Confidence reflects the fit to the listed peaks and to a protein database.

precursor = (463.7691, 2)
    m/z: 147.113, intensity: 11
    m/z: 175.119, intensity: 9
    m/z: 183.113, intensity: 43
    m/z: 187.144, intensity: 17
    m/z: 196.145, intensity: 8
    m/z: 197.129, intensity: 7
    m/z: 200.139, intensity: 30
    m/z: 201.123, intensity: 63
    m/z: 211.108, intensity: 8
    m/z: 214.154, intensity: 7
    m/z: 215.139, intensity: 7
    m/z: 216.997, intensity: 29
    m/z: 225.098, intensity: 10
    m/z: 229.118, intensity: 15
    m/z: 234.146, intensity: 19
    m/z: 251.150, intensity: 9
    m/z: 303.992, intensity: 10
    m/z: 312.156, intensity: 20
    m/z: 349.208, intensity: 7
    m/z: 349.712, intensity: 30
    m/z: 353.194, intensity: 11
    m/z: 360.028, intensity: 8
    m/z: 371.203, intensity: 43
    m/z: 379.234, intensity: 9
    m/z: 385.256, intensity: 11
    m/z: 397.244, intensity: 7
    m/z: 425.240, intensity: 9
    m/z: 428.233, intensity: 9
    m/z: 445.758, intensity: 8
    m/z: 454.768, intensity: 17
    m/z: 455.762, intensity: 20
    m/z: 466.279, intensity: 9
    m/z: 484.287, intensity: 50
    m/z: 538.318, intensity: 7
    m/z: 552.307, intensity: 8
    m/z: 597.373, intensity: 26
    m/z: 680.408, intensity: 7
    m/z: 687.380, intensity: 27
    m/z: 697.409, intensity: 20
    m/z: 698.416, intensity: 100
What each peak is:
y1+ 147.113
int(TL-CO) 187.144
int(TL-H2O) 197.129
a2+ 201.123
b2-H2O+ 211.108
int(TL) 215.139
int(HS) 225.098
b2+ 229.118
y2+ 234.146
int(IH) 251.150
b3-H2O+ 312.156
y6++ 349.712
y3-H2O+ 353.194
y3+ 371.203
b4-H2O+ 425.240
parent-H2O++ 454.768
y4-H2O+ 466.279
y4+ 484.287
b5-H2O+ 538.318
y5+ 597.373
y6-H2O+ 680.408
y6+ 698.416
Suggested sequence: EVTLIHSK (confidence 0.99)
Modified residues: none
Error: +0.4 ppm
Share of listed intensity explained: 65%
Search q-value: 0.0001
Organism: Bos taurus

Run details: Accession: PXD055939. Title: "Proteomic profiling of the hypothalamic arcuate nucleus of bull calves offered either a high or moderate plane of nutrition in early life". The biological material was derived from Bos taurus. The protease here was trypsin. Instrument = Q Exactive HF; fragmentation = HCD.